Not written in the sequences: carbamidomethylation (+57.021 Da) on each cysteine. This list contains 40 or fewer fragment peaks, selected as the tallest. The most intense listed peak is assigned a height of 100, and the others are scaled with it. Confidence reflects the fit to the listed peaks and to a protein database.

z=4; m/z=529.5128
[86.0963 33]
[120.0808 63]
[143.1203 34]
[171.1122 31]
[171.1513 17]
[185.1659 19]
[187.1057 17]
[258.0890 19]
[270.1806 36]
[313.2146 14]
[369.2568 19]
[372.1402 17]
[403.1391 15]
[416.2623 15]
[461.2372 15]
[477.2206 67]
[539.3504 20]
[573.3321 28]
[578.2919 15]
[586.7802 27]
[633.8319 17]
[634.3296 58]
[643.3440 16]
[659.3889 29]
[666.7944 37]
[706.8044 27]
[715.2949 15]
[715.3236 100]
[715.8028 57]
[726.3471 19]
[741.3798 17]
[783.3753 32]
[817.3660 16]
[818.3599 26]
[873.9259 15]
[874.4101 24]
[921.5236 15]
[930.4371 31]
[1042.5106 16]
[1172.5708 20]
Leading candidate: GLVVLGFPCNQFGHQENAK, 99%
Modified residues: only the fixed ones | Matched intensity: 56% | Bond coverage: 12 of 18 | Protein match: Glutathione peroxidase 1 (GPX1, P07203) | Residues: 70-88 | Protein's organism: Homo sapiens | Measured neutral mass: 2114.022 Da | Residues the ladder does not order: G1-L2, N10-Q11, H14-Q15, E16-K19
Fragment ions: y4 461.2372, y6 726.3471, y7 783.3753, y8 930.4371, y10^2 586.7802, y11^2 666.7944, y12^2 715.3236, y12^3 477.2206, y14^2 817.3660, b2 171.1122, b3 270.1806, b4 369.2568, b6 539.3504, y12-17^2 706.8044, a2 143.1203, int CNQ 403.1391, L/I immonium 86.0963, F immonium 120.0808

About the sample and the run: Species: Homo sapiens. Experimental condition: strain: induced pluripotent stem cell line 606A1, passage 46; material: cell lysate. Proteolysis was carried out with trypsin. Acquisition was done on TripleTOF 5600.